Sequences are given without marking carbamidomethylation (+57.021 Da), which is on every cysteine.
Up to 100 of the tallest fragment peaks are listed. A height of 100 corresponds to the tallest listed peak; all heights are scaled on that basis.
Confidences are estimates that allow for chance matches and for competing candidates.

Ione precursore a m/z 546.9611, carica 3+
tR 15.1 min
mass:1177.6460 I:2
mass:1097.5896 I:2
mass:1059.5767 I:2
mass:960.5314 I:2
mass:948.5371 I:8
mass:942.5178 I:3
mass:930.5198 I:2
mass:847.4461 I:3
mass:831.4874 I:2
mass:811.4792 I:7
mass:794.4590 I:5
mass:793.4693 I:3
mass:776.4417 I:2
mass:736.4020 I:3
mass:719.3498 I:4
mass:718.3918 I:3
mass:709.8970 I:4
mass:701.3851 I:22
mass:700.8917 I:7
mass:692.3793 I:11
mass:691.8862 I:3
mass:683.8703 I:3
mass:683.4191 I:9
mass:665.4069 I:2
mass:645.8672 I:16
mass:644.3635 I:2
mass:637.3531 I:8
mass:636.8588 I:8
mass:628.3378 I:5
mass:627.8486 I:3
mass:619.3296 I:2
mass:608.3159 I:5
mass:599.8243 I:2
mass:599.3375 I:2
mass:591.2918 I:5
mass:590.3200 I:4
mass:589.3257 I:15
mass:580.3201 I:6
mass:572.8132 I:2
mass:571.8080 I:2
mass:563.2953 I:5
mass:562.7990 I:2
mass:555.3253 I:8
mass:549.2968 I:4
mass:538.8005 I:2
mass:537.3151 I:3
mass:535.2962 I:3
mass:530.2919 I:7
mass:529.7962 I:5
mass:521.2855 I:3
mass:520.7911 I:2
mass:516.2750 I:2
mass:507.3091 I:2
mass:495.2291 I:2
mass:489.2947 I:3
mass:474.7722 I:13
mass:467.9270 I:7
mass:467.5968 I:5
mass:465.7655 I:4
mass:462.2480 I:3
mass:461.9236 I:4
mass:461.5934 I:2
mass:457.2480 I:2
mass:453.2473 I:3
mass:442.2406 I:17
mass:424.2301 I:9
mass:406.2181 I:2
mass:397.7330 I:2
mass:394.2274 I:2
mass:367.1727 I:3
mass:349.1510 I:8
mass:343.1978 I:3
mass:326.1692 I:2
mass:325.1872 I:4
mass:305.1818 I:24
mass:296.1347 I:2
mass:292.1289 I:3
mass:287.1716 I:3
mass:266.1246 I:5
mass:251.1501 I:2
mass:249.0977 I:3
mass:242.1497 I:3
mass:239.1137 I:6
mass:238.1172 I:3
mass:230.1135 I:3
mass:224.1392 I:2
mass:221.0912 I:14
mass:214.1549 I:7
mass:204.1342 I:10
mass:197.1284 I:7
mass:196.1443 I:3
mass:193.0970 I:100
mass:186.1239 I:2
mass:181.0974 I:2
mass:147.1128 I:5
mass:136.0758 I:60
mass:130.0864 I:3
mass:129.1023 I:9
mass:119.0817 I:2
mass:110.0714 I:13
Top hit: GYQLTQHQKIHTGK [99%]
Modifications: none
Monoisotopic mass: 1637.8638 Da
Precursor error: -1.4 ppm
Explained intensity: 77%
Backbone bonds with an ion: 12 of 13
Precursor neutral mass: 1637.861 Da
Matched peaks:
- y1, 147.11
- y2, 204.13
- y3, 305.18
- y4, 442.24
- y5, 555.33
- y6, 683.42
- y7, 811.48
- y8, 948.54
- y8(2+), 474.77
- y9(2+), 538.80
- y10, 1177.65
- y10(2+), 589.33
- y11(2+), 645.87
- y12(2+), 709.90
- b2, 221.09
- b3, 349.15
- y1-H2O, 129.10
- y1-NH3, 130.09
- y2-H2O, 186.12
- y3-H2O, 287.17
- y4-H2O, 424.23
- y5-H2O, 537.32
- y6-H2O, 665.41
- y7-H2O, 793.47
- y7-NH3, 794.46
- y7-NH3(2+), 397.73
- y8-H2O, 930.52
- y8-H2O(2+), 465.77
- y9-NH3, 1059.58
- y9-H2O(2+), 529.80
- y9-NH3(2+), 530.29
- y10-H2O(2+), 580.32
- y11-H2O(2+), 636.86
- y11-NH3(2+), 637.35
- y12-H2O(2+), 700.89
- y12-NH3(2+), 701.39
- b10-H2O(2+), 590.32
- a2, 193.10
- int. QL-CO, 214.15
- int. TQ, 230.11
- int. HT, 239.11
- int. QL, 242.15
- int. IH, 251.15
- int. QH, 266.12
- int. YQ, 292.13
- int. HTG, 296.13
- int. QLT-H2O, 325.19
- int. QLT, 343.20
- int. TQH, 367.17
- int. TQHQ, 495.23
- imm. H, 110.07
- imm. Y, 136.08

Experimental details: Conditions of this sample: run type: standard. Frag. method: HCD. Material: synthetic peptides.